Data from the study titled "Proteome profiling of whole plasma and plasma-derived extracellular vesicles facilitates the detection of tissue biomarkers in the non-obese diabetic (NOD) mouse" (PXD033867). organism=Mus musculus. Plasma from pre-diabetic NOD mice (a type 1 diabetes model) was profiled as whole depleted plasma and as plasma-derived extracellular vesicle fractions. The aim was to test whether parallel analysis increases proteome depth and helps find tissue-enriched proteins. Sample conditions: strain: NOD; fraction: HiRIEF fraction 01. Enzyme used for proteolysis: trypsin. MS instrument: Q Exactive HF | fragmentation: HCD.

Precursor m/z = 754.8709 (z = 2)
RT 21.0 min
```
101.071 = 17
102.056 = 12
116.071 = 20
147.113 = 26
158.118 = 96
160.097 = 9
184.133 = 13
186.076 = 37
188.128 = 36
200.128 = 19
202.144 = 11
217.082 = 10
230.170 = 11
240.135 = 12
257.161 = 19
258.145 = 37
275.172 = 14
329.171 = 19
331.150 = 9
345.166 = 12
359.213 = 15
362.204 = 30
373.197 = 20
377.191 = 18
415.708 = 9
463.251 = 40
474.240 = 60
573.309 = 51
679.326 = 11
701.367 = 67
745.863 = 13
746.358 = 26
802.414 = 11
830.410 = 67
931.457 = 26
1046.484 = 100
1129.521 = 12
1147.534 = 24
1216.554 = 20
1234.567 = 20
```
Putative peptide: [TMT6plex]-DQ[Deamidated]VQTETSSQR, 90%
PTMs: a TMT 6/10/11-plex tag on the N-terminus and deamidation on Q2 | Error: -3.0 ppm | Bond coverage: 5 of 10 | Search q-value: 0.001 | Species: Mus musculus
Annotated peaks:
```
101.071 = 17 [immonium Q]
102.056 = 12 [immonium E]
116.071 = 20 [unknown]
147.113 = 26 [unknown]
158.118 = 96 [unknown]
160.097 = 9 [unknown]
184.133 = 13 [unknown]
186.076 = 37 [unknown]
188.128 = 36 [unknown]
200.128 = 19 [unknown]
202.144 = 11 [unknown]
217.082 = 10 [unknown]
230.170 = 11 [cleaved tag]
240.135 = 12 [unknown]
257.161 = 19 [unknown]
258.145 = 37 [unknown]
275.172 = 14 [unknown]
329.171 = 19 [unknown]
331.150 = 9 [unknown]
345.166 = 12 [y_6-H2O++]
359.213 = 15 [unknown]
362.204 = 30 [unknown]
373.197 = 20 [unknown]
377.191 = 18 [unknown]
415.708 = 9 [unknown]
463.251 = 40 [unknown]
474.240 = 60 [b_2]
573.309 = 51 [b_3]
679.326 = 11 [unknown]
701.367 = 67 [b_4]
745.863 = 13 [precursor-H2O++]
746.358 = 26 [precursor-NH3++]
802.414 = 11 [b_5]
830.410 = 67 [unknown]
931.457 = 26 [b_6]
1046.484 = 100 [unknown]
1129.521 = 12 [unknown]
1147.534 = 24 [y_10-NH3]
1216.554 = 20 [unknown]
1234.567 = 20 [unknown]
```